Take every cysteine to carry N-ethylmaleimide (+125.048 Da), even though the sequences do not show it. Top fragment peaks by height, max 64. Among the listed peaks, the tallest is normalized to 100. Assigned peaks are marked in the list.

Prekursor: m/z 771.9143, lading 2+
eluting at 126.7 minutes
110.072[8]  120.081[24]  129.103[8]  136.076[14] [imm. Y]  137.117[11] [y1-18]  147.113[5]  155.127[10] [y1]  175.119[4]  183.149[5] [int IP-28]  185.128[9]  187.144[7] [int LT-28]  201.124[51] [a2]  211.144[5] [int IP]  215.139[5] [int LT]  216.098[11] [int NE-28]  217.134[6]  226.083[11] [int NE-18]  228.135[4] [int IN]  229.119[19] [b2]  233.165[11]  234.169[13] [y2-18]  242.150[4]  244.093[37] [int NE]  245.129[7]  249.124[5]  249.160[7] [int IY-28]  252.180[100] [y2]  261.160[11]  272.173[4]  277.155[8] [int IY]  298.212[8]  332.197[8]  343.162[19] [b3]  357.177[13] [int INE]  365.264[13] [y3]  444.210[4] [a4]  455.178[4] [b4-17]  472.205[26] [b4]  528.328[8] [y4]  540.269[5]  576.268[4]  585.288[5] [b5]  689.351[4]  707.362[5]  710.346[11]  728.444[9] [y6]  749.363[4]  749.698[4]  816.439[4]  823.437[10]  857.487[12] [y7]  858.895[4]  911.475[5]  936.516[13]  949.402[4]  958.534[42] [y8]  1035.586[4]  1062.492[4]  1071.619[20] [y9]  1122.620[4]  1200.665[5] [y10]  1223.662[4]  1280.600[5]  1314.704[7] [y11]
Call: DINELTESIYIPK(+8.01)
Probability correct: 0.99
Close rivals: none in contention
Mods: a heavy SILAC label on K13
Molecular formula: C63[13C]6H111N13[15N]2O24
Precursor mass error: +4.7 ppm
Share of listed intensity explained: 70%
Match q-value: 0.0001
From protein: V-type proton ATPase catalytic subunit A isoform 2 (Vha68-2, Q27331)
Position in protein: 106-118
Organism: Drosophila melanogaster

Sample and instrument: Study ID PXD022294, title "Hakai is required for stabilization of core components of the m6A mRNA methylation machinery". The sample was obtained from Drosophila melanogaster. Conditions of this sample: strain: S2R+; material: cells; silac mix: Hakai knockdown (heavy) vs lacZ control knockdown (light), forward. Protease used: trypsin. Precursors were fragmented using HCD; instrument: Q Exactive Plus.